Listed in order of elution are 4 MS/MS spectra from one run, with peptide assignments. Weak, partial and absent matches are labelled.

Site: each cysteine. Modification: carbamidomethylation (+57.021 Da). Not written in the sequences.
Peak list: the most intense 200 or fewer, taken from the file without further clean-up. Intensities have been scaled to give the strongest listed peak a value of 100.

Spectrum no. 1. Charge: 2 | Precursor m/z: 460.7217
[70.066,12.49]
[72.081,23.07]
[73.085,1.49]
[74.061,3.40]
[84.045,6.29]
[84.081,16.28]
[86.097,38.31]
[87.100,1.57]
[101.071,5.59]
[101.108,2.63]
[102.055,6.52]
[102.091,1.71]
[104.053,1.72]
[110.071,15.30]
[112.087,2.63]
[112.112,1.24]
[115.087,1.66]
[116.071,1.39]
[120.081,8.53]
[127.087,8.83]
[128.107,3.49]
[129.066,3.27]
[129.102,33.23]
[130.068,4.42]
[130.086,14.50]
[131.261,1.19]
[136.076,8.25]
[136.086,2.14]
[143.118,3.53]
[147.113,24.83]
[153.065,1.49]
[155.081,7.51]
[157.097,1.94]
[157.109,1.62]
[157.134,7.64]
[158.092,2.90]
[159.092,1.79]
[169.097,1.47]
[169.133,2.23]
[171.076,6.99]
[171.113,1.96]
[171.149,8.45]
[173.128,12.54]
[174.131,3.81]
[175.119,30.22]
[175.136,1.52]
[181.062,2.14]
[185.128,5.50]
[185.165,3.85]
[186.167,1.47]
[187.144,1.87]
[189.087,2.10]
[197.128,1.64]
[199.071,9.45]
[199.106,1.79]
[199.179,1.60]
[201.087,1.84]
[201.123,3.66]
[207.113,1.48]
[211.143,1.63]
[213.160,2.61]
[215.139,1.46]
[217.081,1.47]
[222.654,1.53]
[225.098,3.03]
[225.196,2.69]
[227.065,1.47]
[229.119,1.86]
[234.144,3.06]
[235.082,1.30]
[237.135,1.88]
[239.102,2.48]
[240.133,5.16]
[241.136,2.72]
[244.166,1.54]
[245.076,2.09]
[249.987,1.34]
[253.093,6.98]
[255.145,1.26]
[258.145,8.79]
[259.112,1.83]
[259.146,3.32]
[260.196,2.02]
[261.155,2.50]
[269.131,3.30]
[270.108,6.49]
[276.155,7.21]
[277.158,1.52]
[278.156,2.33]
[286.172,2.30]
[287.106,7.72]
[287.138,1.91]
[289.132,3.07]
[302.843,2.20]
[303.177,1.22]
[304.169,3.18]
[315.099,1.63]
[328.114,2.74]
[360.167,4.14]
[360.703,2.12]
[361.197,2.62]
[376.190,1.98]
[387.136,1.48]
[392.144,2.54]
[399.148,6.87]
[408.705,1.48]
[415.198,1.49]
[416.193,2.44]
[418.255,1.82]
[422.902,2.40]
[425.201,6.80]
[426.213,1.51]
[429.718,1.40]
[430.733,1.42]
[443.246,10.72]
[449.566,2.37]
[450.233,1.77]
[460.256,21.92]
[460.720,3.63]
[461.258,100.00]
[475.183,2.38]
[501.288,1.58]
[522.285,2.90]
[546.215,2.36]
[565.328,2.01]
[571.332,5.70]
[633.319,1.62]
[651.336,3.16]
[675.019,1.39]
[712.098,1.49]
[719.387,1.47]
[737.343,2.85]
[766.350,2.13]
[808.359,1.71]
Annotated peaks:
70.066: a1
72.081: V immonium
73.085: V immonium isotope
84.045: E-H2O immonium
84.081: K-NH3 immonium
101.108: K immonium
102.055: E immonium
120.081: F immonium
127.087: a2
129.102: y1-H2O
130.086: y1-NH3
147.113: y1
155.081: b2
258.145: y2-H2O
259.146: y2-H2O isotope
270.108: b3
276.155: y2
277.158: y2 isotope
392.144: int DEF
399.148: b4
460.720: precursor++
522.285: y4
546.215: b5
633.319: y5-H2O
651.336: y5
766.350: y6
Putative IDs:
- [Delta:H(2)C(2)]-AGDEFVEK (confidence 85%)

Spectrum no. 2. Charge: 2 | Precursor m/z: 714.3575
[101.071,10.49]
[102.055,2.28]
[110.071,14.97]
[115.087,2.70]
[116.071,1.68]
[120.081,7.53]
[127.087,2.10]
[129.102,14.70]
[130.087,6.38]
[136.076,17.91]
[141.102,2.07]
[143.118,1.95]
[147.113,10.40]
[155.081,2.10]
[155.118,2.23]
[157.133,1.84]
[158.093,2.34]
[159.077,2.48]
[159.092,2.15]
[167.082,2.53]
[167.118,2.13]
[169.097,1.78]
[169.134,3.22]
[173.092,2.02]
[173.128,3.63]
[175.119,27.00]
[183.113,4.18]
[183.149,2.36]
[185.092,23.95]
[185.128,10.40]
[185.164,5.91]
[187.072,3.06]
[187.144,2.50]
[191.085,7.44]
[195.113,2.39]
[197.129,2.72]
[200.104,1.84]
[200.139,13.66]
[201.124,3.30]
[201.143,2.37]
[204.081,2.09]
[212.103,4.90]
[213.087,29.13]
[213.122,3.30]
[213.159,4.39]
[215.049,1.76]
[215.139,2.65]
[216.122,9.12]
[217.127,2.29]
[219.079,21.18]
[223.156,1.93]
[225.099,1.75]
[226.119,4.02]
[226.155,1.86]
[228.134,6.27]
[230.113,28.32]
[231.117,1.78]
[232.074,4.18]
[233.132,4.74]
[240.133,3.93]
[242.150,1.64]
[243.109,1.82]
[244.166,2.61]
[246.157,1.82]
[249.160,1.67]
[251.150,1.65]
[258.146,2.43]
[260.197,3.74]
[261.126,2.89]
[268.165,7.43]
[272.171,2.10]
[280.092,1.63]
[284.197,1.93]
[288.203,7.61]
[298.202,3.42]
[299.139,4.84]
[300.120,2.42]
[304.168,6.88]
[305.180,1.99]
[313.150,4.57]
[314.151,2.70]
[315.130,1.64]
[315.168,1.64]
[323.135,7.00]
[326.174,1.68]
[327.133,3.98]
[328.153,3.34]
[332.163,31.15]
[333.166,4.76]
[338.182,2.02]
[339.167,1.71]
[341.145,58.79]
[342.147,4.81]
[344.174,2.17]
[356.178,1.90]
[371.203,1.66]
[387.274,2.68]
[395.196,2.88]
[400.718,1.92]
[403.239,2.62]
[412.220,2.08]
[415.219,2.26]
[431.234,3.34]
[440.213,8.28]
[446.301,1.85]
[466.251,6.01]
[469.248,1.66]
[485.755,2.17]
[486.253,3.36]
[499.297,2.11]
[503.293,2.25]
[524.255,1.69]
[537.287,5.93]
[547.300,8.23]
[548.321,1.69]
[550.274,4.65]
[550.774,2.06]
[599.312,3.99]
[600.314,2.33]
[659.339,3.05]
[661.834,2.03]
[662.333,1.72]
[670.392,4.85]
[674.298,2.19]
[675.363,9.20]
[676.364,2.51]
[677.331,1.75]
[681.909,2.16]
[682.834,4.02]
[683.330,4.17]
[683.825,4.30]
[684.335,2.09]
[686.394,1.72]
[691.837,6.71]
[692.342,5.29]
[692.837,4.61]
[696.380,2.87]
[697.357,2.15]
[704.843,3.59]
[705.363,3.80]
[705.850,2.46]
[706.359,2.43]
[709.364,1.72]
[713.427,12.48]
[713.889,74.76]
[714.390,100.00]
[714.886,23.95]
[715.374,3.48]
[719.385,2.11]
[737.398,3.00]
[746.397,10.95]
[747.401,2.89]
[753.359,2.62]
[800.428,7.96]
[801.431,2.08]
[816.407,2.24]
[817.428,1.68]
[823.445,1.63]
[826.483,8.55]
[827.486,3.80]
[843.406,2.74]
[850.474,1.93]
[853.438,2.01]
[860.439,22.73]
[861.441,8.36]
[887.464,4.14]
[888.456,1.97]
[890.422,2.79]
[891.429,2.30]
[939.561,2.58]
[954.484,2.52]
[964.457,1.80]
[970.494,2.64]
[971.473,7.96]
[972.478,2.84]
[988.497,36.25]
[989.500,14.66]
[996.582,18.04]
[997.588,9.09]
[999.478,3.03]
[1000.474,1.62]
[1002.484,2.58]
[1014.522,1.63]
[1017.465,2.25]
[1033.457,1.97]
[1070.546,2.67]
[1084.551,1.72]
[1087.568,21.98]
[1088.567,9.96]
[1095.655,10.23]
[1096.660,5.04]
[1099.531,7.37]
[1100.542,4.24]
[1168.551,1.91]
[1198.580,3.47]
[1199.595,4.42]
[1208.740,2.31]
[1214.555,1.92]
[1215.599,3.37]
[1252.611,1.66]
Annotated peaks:
101.071: Q immonium
158.093: y1-NH3
175.119: y1
185.092: a2
213.087: b2
288.203: y2
313.150: a3
323.135: b3-H2O
341.145: b3
342.147: b3 isotope
387.274: y3
412.220: a4
440.213: b4
547.300: y4
675.363: y5
676.364: y5 isotope
746.397: y6
747.401: y6 isotope
753.359: b7
843.406: y7-NH3
860.439: y7
861.441: y7 isotope
971.473: y8-NH3
972.478: y8-NH3 isotope
988.497: y8
989.500: y8 isotope
1070.546: y9-NH3
1087.568: y9
1088.567: y9 isotope
Putative IDs:
- [Delta:H(2)C(2)]-DAQVQNAQCVLR (confidence 85%)

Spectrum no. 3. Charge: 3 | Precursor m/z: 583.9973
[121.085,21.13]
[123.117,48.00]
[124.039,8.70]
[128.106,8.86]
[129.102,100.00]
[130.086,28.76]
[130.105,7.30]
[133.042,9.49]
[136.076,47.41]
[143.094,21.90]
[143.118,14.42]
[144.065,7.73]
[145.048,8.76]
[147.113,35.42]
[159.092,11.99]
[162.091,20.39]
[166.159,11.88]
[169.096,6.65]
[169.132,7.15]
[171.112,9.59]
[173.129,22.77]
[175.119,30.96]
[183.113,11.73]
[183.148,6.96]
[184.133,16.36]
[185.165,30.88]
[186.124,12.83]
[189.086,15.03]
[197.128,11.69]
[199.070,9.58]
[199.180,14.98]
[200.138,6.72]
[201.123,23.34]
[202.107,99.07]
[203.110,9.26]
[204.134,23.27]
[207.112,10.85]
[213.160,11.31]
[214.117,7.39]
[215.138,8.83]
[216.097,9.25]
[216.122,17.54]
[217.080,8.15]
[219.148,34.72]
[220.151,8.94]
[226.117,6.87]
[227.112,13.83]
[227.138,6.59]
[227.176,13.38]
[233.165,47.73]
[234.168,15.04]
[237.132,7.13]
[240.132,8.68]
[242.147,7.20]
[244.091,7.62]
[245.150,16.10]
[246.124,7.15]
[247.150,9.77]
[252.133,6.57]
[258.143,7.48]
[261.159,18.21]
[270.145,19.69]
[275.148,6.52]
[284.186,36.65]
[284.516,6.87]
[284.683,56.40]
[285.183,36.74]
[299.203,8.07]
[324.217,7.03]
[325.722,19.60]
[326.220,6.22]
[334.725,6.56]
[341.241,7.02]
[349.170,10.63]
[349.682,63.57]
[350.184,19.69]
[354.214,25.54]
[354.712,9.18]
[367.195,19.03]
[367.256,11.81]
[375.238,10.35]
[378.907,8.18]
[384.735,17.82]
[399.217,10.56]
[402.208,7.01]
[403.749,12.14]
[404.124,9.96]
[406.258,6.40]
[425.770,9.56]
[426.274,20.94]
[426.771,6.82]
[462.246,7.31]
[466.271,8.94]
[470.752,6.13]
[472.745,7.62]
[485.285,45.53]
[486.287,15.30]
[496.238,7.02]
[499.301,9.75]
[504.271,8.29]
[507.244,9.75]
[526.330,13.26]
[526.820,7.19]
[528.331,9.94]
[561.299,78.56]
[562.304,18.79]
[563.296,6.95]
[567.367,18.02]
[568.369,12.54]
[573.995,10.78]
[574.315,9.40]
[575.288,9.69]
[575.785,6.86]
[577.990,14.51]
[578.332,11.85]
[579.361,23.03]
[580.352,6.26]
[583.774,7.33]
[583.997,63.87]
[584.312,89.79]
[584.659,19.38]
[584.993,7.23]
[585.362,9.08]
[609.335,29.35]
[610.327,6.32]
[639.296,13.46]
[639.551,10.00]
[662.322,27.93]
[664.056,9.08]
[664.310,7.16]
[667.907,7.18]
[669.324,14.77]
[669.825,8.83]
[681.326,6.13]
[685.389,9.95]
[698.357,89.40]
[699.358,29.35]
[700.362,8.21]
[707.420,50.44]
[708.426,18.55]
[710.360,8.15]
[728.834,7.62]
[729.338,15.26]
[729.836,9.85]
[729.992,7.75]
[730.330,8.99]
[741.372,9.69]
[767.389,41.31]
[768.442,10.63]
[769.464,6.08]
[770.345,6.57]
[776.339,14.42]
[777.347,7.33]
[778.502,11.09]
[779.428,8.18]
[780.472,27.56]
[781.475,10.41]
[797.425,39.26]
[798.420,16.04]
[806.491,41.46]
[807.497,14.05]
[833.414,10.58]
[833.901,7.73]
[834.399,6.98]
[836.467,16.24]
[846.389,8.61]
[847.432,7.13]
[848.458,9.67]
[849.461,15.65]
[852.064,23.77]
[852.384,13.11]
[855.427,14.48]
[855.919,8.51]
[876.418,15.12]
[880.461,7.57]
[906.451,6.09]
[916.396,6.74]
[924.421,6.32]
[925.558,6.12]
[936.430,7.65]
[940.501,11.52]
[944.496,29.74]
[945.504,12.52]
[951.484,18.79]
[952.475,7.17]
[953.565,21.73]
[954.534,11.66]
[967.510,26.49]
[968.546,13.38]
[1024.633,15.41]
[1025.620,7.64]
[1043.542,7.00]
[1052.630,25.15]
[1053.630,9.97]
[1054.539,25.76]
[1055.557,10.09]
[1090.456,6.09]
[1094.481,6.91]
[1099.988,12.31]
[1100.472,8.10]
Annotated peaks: none
Putative IDs: no reliable match

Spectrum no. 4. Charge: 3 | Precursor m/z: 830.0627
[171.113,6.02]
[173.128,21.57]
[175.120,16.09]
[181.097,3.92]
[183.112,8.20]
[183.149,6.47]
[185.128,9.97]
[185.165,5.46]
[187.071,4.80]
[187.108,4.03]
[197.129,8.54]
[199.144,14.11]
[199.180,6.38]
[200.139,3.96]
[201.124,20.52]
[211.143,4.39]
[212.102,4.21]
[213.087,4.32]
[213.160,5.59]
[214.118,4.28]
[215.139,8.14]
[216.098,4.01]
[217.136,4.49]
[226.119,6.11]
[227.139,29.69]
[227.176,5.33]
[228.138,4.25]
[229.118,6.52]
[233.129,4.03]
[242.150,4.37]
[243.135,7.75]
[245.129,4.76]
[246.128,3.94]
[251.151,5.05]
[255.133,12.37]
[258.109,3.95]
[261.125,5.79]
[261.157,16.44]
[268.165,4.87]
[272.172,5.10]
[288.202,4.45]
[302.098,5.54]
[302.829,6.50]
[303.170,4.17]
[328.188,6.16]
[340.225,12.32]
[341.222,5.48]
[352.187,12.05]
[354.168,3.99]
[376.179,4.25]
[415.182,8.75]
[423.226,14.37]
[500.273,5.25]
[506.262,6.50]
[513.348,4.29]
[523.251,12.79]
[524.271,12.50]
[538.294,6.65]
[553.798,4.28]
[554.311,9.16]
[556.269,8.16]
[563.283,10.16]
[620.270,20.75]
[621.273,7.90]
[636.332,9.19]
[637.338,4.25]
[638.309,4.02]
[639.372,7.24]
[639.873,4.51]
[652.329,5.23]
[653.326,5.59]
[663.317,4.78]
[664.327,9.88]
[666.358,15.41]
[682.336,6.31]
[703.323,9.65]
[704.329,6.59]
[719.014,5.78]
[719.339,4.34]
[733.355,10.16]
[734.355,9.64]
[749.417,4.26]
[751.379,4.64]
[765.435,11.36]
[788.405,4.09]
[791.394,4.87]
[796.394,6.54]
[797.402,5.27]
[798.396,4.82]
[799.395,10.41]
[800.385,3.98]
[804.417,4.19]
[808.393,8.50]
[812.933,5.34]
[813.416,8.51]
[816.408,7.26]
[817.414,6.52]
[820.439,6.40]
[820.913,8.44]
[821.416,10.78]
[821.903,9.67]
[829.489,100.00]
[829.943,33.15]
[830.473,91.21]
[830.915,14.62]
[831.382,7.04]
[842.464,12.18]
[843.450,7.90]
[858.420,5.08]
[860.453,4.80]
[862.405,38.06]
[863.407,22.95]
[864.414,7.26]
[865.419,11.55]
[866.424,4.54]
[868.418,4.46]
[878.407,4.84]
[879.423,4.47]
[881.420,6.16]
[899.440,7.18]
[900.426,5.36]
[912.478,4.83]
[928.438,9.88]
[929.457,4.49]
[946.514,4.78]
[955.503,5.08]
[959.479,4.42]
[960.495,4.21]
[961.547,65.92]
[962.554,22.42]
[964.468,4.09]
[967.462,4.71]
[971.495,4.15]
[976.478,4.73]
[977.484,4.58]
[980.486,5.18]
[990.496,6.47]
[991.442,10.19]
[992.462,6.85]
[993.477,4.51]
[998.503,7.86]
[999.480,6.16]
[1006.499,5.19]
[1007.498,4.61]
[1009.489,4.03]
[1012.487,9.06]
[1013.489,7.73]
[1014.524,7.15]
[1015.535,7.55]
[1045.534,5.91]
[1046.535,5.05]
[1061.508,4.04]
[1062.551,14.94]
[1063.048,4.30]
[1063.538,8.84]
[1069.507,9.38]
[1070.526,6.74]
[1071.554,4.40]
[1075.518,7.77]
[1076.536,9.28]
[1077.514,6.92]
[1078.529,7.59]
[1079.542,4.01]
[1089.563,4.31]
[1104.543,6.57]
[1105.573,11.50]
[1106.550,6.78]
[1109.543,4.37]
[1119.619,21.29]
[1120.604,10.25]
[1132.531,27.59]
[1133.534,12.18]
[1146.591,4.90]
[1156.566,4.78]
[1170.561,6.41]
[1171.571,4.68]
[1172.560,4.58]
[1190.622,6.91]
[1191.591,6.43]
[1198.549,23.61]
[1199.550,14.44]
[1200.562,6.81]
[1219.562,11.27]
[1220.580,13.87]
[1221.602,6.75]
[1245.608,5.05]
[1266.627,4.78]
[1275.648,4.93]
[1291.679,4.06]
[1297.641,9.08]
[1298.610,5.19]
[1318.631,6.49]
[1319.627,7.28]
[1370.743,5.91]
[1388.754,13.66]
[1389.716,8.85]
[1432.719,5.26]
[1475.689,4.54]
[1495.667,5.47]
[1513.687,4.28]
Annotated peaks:
261.157: y2
376.179: y3
523.251: y9-NH3++
556.269: y5-CH4SO
620.270: y5
621.273: y5 isotope
733.355: y6
734.355: y6 isotope
751.379: b5
798.396: y7-CH4SO
808.393: b6
862.405: y7
863.407: y7 isotope
864.414: y7 2nd isotope
865.419: b7
866.424: b7 isotope
878.407: b15++
1012.487: b8
1013.489: b8 isotope
1069.507: b9
1170.561: a10
1171.571: a10 isotope
1198.549: b10
1199.550: b10 isotope
1200.562: b10 2nd isotope
1495.667: b13-H2O
1513.687: b13
Putative IDs:
- [Acetyl]-IREYFGGFGEVESIELPM[Oxidation]DNK (confidence 30%)

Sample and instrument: The sample was prepared from Mus musculus. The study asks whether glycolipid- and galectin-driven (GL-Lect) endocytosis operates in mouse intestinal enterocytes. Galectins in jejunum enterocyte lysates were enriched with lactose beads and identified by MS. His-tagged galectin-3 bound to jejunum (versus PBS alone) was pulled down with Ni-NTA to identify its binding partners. Experimental condition: strain: C57BL/6; material: jejunum enterocytes. Digestion enzyme: trypsin. Note that fragmentation was by HCD.